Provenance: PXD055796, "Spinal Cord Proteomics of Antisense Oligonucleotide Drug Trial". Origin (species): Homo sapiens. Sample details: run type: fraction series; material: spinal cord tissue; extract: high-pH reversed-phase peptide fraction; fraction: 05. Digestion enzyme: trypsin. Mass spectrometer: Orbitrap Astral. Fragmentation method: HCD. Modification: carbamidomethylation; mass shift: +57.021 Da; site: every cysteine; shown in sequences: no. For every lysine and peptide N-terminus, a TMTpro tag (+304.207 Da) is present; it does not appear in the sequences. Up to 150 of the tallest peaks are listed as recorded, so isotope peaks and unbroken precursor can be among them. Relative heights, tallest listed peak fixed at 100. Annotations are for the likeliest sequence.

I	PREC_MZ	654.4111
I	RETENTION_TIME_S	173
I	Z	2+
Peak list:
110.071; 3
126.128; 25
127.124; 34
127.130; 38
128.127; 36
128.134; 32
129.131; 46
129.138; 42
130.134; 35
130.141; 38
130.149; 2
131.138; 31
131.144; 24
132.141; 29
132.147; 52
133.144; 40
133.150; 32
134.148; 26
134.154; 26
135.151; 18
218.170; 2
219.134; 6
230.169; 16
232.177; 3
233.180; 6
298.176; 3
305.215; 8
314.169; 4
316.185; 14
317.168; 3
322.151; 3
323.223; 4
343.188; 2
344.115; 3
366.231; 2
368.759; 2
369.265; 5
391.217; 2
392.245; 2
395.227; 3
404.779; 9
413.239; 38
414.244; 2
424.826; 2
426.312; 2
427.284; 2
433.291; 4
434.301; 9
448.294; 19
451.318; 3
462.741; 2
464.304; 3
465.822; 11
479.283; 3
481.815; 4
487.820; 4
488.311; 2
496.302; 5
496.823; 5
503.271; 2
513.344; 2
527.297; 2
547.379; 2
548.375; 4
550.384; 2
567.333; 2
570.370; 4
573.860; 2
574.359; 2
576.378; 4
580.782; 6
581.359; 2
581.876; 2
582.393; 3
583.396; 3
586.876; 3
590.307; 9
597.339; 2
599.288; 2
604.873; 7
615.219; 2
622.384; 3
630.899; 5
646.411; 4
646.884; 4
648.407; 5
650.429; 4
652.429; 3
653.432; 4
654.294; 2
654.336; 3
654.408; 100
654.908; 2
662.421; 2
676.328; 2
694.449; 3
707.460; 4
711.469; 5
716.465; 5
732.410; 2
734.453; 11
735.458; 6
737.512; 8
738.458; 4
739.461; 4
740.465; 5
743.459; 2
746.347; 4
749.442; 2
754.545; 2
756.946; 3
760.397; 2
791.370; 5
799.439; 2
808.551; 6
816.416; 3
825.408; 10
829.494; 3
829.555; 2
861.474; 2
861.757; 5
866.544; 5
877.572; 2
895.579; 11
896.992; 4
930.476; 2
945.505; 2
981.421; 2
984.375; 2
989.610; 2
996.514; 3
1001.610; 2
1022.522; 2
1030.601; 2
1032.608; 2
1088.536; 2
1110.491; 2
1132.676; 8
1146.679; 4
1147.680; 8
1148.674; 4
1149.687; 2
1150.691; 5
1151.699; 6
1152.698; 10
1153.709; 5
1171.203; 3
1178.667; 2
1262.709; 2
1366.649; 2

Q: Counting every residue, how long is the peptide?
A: Residue count: 7.

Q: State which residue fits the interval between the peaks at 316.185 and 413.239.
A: The gap equals 97.054 and corresponds to proline (P), which has a residue mass of 97.053.

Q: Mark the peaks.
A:
m/z 654.41: prec(2+)
m/z 132.15: tag reporter
m/z 129.13: tag reporter
m/z 129.14: tag reporter
m/z 133.14: tag reporter
m/z 127.13: tag reporter
m/z 413.24: y4
m/z 130.14: tag reporter
m/z 128.13: tag reporter
m/z 130.13: tag reporter
m/z 127.12: tag reporter
m/z 133.15: tag reporter
m/z 128.13: tag reporter
m/z 131.14: tag reporter
m/z 132.14: tag reporter
m/z 134.15: tag reporter
m/z 134.15: tag reporter
m/z 126.13: tag reporter
m/z 131.14: tag reporter
m/z 135.15: tag reporter
m/z 316.19: y3
m/z 895.58: b3
m/z 737.51: b1
m/z 305.22: whole tag
m/z 808.55: b2
m/z 219.13: y2
m/z 496.82: b4(2+)
m/z 487.82: b4-H2O(2+)
m/z 298.18: y3-H2O
m/z 395.23: y4-H2O
m/z 414.24: y4 M+1
m/z 654.91: prec(2+) M+1
m/z 877.57: b3-H2O
m/z 488.31: b4-NH3(2+)

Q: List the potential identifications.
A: KASPPTV
Confidence: 95%

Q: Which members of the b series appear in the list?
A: b1, b2, b3 and b4.

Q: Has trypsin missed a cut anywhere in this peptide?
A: 1 (after K1).